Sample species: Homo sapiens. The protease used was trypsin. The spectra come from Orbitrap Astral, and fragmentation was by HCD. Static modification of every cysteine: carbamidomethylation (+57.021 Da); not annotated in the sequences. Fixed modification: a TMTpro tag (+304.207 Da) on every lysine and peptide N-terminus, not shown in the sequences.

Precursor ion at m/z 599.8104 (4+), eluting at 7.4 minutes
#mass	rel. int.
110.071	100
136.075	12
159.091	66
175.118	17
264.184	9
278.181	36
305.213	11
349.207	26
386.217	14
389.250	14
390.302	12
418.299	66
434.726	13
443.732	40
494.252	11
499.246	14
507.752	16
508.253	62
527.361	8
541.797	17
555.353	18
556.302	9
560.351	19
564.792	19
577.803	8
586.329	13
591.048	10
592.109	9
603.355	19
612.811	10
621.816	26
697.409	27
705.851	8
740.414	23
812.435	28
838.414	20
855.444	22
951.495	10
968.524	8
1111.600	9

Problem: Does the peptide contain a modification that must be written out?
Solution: Affirmative: citrullination on R14.

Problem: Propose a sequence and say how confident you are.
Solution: LHTDDELNWLDHGR[Deamidated]TLR
Match confidence: 90%

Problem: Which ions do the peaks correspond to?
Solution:
110.071 immonium H
159.091 immonium W
175.118 y1
278.181 b2++
305.213 cleaved tag
386.217 b4++
389.250 y3
390.302 a1
418.299 b1
434.726 b5-H2O++
443.732 b5++
499.246 b6-H2O++
508.253 b6++
527.361 a2
555.353 b2
564.792 b7++
577.803 y9++
586.329 y5-NH3
603.355 y5
612.811 b8-H2O++
621.816 b8++
705.851 b9-H2O++
740.414 y6
838.414 y7-NH3
855.444 y7
951.495 y8-NH3
968.524 y8

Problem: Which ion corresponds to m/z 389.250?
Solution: The ion y3 gives the peak at m/z 389.250; it corresponds to the last 3 residues (TLR), charge 1+.

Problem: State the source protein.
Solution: Talin-1 (TLN1, Q9Y490), residues 165 to 181.

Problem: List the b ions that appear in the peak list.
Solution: b1, b2, b4, b5, b6, b7 and b8.

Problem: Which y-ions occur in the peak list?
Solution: y1, y3, y5, y6, y7, y8 and y9.